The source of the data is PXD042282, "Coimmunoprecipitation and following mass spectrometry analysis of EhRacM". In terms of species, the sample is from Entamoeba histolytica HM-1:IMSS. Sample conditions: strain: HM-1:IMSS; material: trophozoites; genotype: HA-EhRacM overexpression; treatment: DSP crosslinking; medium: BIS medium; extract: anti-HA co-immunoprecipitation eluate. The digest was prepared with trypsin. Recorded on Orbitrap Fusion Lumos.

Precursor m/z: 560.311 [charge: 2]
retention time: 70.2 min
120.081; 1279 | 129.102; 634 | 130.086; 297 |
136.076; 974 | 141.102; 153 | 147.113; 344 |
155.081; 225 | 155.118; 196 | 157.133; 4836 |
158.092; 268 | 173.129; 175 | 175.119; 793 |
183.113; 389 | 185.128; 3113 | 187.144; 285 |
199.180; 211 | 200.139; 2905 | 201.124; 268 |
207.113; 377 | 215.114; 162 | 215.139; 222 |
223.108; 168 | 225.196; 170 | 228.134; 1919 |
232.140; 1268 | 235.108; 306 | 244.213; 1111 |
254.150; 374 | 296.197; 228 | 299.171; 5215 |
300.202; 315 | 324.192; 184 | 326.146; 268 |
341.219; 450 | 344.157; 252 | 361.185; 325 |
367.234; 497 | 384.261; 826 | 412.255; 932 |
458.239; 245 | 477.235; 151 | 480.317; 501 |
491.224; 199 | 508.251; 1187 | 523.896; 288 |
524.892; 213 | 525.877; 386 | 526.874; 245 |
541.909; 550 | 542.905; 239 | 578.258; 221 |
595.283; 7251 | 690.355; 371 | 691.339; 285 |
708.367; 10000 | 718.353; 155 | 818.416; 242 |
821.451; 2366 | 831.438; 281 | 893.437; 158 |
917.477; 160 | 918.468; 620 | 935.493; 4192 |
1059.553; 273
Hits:
#1 ALNILSFEGR: 0.99
Elemental formula: C50H82N14O15 | Matched intensity: 83% | Bond coverage: 8 of 9 | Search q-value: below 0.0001 | Taxon: Entamoeba histolytica | Neutral mass: 1118.607 Da
Labelled peaks:
120.081; 1279 <immonium F> | 129.102; 634 <?> | 130.086; 297 <?> |
136.076; 974 <?> | 141.102; 153 <?> | 147.113; 344 <?> |
155.081; 225 <?> | 155.118; 196 <?> | 157.133; 4836 <a2> |
158.092; 268 <y1-NH3> | 173.129; 175 <internal-LS-CO> | 175.119; 793 <y1> |
183.113; 389 <internal-LS-H2O> | 185.128; 3113 <b2> | 187.144; 285 <?> |
199.180; 211 <?> | 200.139; 2905 <internal-LN-CO> | 201.124; 268 <internal-LS> |
207.113; 377 <internal-SF-CO> | 215.114; 162 <y2-NH3> | 215.139; 222 <?> |
223.108; 168 <?> | 225.196; 170 <?> | 228.134; 1919 <internal-LN> |
232.140; 1268 <y2> | 235.108; 306 <internal-SF> | 244.213; 1111 <?> |
254.150; 374 <?> | 296.197; 228 <?> | 299.171; 5215 <b3> |
300.202; 315 <?> | 324.192; 184 <?> | 326.146; 268 <?> |
341.219; 450 <internal-LNI> | 344.157; 252 <y3-NH3> | 361.185; 325 <y3> |
367.234; 497 <?> | 384.261; 826 <a4> | 412.255; 932 <b4> |
458.239; 245 <?> | 477.235; 151 <internal-LSFE> | 480.317; 501 <?> |
491.224; 199 <y4-NH3> | 508.251; 1187 <y4> | 523.896; 288 <?> |
524.892; 213 <?> | 525.877; 386 <?> | 526.874; 245 <?> |
541.909; 550 <?> | 542.905; 239 <?> | 578.258; 221 <y5-NH3> |
595.283; 7251 <y5> | 690.355; 371 <y6-H2O> | 691.339; 285 <y6-NH3> |
708.367; 10000 <y6> | 718.353; 155 <?> | 818.416; 242 <?> |
821.451; 2366 <y7> | 831.438; 281 <?> | 893.437; 158 <?> |
917.477; 160 <y8-H2O> | 918.468; 620 <y8-NH3> | 935.493; 4192 <y8> |
1059.553; 273 <?>